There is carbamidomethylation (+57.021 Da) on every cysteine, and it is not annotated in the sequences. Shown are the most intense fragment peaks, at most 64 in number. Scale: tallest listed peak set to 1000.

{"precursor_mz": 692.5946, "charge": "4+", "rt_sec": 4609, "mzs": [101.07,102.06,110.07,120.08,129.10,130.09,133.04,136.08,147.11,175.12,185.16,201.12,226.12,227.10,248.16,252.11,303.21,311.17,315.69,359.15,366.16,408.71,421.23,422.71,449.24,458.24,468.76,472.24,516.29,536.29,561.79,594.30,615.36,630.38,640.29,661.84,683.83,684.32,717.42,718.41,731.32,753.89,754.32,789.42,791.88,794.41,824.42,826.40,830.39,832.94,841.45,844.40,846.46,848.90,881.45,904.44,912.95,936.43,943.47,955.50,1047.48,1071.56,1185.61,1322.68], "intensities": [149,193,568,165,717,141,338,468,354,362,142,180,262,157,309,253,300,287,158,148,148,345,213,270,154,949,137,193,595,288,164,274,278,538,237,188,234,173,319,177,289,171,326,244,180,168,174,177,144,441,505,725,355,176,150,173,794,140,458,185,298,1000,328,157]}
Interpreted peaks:
ion	m/z
y1	147.11
y2	248.16
y6	630.38
y6^2	315.69
y7	717.42
y8	846.46
y10	1071.56
y10^2	536.29
y11	1185.61
y12	1322.68
y12^2	661.84
y14^2	753.89
y15^2	789.42
y16^2	832.94
y17^2	912.95
b3	359.15
b6	731.32
b6^2	366.16
b7	844.40
b7^2	422.71
b8	943.47
b8^2	472.24
b14^2	791.88
b15^2	848.90
b18^3	684.32
y1-H2O	129.10
y1-NH3	130.09
y16-NH3^2	824.42
y17-NH3^2	904.44
b2-H2O	226.12
b2-NH3	227.10
b7-H2O	826.40
internal HN	252.11
immonium Q	101.07
immonium E	102.06
immonium H	110.07
immonium C(cam)	133.04
Assignment: [Formyl]-SKDKEDLVCSAALHNPQESPATLTK
ID confidence: weak, 60%
Close rivals: S[Formyl]KDKEDLVCSAALHNPQESPATLTK (very weak, 15%); SK[Formyl]DKEDLVCSAALHNPQESPATLTK (very weak, 10%)
The fragments leave the site open.
Taxon: Mus musculus
Neutral mass: 2766.349 Da

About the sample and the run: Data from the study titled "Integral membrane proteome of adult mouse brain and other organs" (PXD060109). Source organism: Mus musculus. Label-free quantitative proteomics of integral membrane fractions from brain and other organs of adult wild-type mice, used to compare the abundance of calcium transport systems (PMCA, NCX, SERCA) across tissues. There is one run per tissue. Sample conditions: genotype: wild type; material: forebrain; extract: integral membrane fraction (carbonate-extracted); time: adult. enzyme=trypsin.